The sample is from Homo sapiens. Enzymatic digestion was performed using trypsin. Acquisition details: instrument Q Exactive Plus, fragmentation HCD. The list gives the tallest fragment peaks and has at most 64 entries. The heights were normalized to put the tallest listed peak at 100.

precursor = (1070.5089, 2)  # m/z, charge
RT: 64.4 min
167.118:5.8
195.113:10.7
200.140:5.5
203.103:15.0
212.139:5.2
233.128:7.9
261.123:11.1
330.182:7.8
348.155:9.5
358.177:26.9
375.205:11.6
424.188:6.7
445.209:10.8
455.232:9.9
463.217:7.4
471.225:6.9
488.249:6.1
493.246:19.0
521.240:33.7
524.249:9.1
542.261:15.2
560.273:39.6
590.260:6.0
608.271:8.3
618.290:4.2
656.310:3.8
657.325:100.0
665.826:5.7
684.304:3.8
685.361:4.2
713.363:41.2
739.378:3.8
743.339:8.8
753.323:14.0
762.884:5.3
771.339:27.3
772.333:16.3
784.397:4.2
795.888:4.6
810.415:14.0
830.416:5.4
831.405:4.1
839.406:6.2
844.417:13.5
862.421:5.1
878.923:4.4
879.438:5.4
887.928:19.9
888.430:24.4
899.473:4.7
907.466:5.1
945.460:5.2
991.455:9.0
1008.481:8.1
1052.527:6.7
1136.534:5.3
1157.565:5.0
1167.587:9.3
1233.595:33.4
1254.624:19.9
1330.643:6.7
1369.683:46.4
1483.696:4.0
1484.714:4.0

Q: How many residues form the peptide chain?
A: 17 amino acid residues.

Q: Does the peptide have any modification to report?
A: Yes. The peptide carries the following: a diglycine remnant of ubiquitin on K11.

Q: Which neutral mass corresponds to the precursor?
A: Take the m/z, subtract 1.00728, multiply what remains by 2, and you get 2139.003 Da.

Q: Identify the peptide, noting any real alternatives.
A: YSPPYYPPFEK(+114.04)PPPYSP (firm, 99%)

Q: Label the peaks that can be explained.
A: 203.103 -> y2; 463.217 -> y4; 560.273 -> y5; 657.325 -> y6; 899.473 -> y7; 1369.683 -> y11; 945.460 -> y15^2; 348.155 -> b3; 445.209 -> b4; 608.271 -> b5; 771.339 -> b6; 1483.696 -> b11; 839.406 -> b13^2; 887.928 -> b14^2; 542.261 -> y5-H2O; 1157.565 -> y9-H2O; 1254.624 -> y10-H2O; 888.430 -> y14-NH3^2; 590.260 -> b5-H2O; 753.323 -> b6-H2O; 878.923 -> b14-H2O^2; 743.339 -> a6; 167.118 -> int PP-CO; 195.113 -> int PP; 233.128 -> int PY-CO; 261.123 -> int PY; 358.177 -> int PPY; 424.188 -> int PYY; 455.232 -> int PPPY; 471.225 -> int PPFE; 521.240 -> int PPYY; 618.290 -> int PPYYP; 713.363 -> int PPFEK(+114.04); 810.415 -> int PPFEK(+114.04)P

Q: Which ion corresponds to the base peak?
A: The peak at m/z 657.325 is the ion y6, which here means the last 6 residues (PPPYSP), charge 1+.